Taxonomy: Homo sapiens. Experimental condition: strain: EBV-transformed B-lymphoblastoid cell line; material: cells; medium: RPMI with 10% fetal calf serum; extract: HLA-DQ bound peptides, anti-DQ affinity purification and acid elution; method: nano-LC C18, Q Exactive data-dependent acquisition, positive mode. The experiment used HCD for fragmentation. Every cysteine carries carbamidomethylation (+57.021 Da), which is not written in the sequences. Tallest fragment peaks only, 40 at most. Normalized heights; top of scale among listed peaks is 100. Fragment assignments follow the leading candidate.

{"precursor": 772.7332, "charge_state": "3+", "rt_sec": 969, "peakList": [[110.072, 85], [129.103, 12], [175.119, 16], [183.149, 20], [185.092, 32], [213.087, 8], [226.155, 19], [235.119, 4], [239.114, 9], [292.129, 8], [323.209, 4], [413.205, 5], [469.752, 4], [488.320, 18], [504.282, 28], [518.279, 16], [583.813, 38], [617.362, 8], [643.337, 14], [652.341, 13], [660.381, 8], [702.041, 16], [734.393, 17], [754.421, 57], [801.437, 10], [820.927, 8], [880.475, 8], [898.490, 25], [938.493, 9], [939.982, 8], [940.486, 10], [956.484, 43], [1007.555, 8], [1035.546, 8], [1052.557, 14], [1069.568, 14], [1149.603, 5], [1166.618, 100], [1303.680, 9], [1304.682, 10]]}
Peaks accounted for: 175.119: y1 +R; 488.320: y4 +VTL; 617.362: y5 +E; 754.421: y6 +H; 956.484: y8 +SD; 1069.568: y9 +I; 1166.618: y10 +P; 583.813: y10++; 1303.680: y11 +H; 652.341: y11++; 820.927: y14++ +VTH; 939.982: y16++ +TH; 1052.557: y18++ +PK; 702.041: y18+++; 734.393: y19+++ +P; 213.087: b2 +DP; 643.337: y11-H2O++; 292.129: b3-H2O; 185.092: a2; 226.155: int PK; 235.119: int HP; 239.114: int TH; 323.209: int PPK; 413.205: int PISD; 660.381: int PPKTHV; 110.072: H immonium; 940.486: y16++ M+1; 1304.682: y11 M+1
Shortlist:
* DPPKTHVTHHPISDHEVTLR (firm, 99%)
Modified residues: none
Formula: C101H158N32O31
Calculated mass: 2315.1771 Da
Precursor mass error: +0.3 ppm
Share of listed intensity explained: 80%
Observed mass: 2315.178 Da